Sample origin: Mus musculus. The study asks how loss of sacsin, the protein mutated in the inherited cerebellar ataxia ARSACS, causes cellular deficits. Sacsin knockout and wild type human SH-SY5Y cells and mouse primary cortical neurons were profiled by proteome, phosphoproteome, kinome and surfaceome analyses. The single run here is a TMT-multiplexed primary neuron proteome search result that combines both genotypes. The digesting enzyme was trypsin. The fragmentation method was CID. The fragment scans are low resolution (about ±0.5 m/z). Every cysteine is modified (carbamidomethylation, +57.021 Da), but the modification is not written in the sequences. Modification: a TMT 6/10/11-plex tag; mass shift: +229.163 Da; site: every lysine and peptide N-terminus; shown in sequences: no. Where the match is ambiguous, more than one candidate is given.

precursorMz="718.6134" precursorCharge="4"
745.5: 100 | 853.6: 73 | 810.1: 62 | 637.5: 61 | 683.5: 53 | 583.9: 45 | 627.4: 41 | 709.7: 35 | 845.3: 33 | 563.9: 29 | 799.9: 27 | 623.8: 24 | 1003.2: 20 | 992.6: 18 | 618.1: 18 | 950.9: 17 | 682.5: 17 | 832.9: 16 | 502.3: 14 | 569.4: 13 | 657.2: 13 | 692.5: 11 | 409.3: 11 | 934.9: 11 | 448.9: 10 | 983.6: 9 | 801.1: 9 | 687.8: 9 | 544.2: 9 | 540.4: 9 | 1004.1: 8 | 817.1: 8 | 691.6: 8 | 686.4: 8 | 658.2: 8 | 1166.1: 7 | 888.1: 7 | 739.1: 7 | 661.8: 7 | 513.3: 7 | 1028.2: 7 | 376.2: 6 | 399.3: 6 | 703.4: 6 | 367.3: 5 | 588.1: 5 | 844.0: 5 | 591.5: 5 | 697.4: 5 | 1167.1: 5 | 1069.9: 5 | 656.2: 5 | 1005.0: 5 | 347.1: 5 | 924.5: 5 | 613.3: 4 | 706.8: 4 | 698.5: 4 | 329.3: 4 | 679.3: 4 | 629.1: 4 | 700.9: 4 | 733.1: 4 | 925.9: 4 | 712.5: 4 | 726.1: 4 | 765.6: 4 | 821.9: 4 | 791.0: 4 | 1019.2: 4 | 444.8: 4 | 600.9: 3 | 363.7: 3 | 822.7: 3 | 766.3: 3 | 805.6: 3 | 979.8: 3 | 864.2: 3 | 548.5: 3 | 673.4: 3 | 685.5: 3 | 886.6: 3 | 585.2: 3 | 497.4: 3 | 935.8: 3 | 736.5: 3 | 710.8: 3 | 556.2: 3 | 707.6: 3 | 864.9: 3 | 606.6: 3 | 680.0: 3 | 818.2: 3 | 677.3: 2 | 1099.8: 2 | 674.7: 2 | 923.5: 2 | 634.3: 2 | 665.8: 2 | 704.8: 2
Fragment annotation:
- y1 +K, 376.2
- y3^2+ +YK, 448.9
- y6^2+ +FTE, 637.5
- y7^2+ +T, 687.8
- y8^2+ +N[+0.9840], 745.5
- y9^2+ +E, 810.1
- y9^3+, 540.4
- y10^2+ +S, 853.6
- y10^3+, 569.4
- y11^2+ +Y, 934.9
- y11^3+, 623.8
- y12^2+ +D, 992.6
- b3 +GQE, 544.2
- b4 +L, 657.2
- b5^2+ +C, 409.3
- b7^2+ +AD, 502.3
- b8^2+ +Y, 583.9
- b9^2+ +S, 627.4
- b12^2+ +EN[+0.9840]T, 799.9
- y12-H2O^2+, 983.6
Peptide call: GQELCADYSEN[+0.9840]TFTEYKK
Match probability: 98%
Chemical formula: C118[13C]12H198N25[15N]3O42S | Calculated mass: 2870.4253 Da | Mass error: -0.3 ppm | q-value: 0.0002 | Protein's organism: Bos taurus | Precursor neutral mass: 2870.424 Da | Residues the ladder does not order: G1-E3, F13-E15, Y16-K17